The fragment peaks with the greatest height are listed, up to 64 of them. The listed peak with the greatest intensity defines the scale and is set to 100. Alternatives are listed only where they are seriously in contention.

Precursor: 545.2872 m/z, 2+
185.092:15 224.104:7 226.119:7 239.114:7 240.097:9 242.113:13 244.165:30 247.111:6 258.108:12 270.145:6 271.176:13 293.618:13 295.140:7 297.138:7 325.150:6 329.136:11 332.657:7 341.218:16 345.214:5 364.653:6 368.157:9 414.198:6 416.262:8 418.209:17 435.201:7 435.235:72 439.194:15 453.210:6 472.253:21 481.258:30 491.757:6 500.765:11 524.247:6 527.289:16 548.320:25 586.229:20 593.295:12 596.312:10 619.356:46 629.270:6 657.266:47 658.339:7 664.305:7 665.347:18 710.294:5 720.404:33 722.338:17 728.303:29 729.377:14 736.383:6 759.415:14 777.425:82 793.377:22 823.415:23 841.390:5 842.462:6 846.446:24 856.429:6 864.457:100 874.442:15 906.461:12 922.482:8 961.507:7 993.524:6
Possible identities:
#1 AGPSGTAIPYR (99%)
Calculated mass: 1088.5615 Da
Precursor error: -1.5 ppm
Protein match: Organic solvent tolerance-like N-terminal domain-containing protein (CT2096, Q8KAR0)
Location: 50-60
Taxon: Chlorobaculum tepidum
Observed mass: 1088.560 Da
Matched peaks:
m/z 435.235: y3
m/z 548.320: y4
m/z 619.356: y5
m/z 720.404: y6
m/z 777.425: y7
m/z 864.457: y8
m/z 961.507: y9
m/z 481.258: y9^2
m/z 226.119: b3
m/z 418.209: y3-17
m/z 759.415: y7-18
m/z 846.446: y8-18
m/z 472.253: y9-18^2
m/z 500.765: y10-18^2
m/z 295.140: b4-18
m/z 453.210: b6-18
m/z 524.247: b7-18
m/z 185.092: int(PS)
m/z 224.104: int(GPS-18)
m/z 242.113: int(GPS)
m/z 414.198: int(PSGTA)
Probable co-eluting peptide: THEAM(ox)AALAETM(ox)TPK (3+), giving b2 239.114, y2 244.165, y3 345.214, b3 368.157, b4 439.194, b5 586.229, y5 593.295, b6 657.266, y6 722.338, b7 728.303, y7 793.377, b8 841.390, y8 906.461

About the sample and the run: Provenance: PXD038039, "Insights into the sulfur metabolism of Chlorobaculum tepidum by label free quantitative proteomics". The sample was sourced from Chlorobaculum tepidum TLS. Sample conditions: material: whole cell lysate; time: 40 hours post incubation. The digest was prepared with trypsin. Fragmentation technique: HCD.